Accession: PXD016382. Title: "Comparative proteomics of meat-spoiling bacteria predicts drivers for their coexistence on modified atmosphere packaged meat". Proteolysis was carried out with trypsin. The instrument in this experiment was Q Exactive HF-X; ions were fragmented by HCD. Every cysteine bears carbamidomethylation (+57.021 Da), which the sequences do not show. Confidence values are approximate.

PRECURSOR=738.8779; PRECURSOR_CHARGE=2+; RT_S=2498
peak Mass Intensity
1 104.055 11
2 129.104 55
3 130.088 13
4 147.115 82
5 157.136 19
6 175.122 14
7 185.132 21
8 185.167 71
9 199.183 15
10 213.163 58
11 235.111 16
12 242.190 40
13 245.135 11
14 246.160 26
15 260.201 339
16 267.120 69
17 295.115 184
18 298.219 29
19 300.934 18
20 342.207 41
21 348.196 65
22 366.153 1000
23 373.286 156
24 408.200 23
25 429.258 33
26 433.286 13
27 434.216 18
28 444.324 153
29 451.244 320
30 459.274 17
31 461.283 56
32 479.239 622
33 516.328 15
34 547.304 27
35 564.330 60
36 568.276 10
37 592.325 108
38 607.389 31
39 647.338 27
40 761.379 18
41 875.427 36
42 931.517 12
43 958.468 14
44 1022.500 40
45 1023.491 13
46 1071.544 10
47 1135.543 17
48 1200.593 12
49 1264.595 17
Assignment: LVELM(ox)NNGMNVAR (confidence 90%)
Chemical formula: C60H105N19O20S2 | Share of listed intensity explained: 10% | Cleavages seen: 8 of 12 | Protein match: Pyruvate kinase (pyk, A0A1D2LXA8) | Location: 20-32 | Organism: Brochothrix thermosphacta | Observed mass: 1475.741 Da | Residues whose order the peaks leave open: L1-V2, L4-M5, G8-M9, N10-V11
Peaks accounted for: 104.055 is immonium M; 175.122 is y1; 185.167 is a2; 213.163 is b2; 246.160 is y2; 342.207 is b3; 459.274 is y4; 568.276 is y10++; 647.338 is y6; 761.379 is y7; 875.427 is y8; 958.468 is y9-CH4SO; 1071.544 is y10-CH4SO; 1135.543 is y10; 1200.593 is y11-CH4SO; 1264.595 is y11